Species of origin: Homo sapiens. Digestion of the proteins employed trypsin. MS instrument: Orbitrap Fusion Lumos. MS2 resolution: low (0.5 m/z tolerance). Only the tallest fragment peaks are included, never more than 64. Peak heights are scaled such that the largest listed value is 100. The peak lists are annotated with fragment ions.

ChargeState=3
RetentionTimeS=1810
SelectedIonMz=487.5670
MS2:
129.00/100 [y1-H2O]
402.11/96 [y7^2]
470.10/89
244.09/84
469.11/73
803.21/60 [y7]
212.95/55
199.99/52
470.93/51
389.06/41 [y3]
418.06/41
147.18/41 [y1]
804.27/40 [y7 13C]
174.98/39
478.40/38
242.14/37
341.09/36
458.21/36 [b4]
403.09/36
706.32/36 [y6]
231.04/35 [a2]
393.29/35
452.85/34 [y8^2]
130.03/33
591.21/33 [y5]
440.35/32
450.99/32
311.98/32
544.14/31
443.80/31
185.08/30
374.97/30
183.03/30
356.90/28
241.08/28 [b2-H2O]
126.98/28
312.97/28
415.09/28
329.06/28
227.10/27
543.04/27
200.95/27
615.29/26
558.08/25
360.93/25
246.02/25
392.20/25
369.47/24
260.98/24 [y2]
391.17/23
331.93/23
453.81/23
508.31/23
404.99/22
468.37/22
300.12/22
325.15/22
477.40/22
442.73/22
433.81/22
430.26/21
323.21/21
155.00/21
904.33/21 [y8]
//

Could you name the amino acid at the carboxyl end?
The residue is lysine (K).

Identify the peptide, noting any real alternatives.
EEAQVTPDSDKNK (prob. 99%)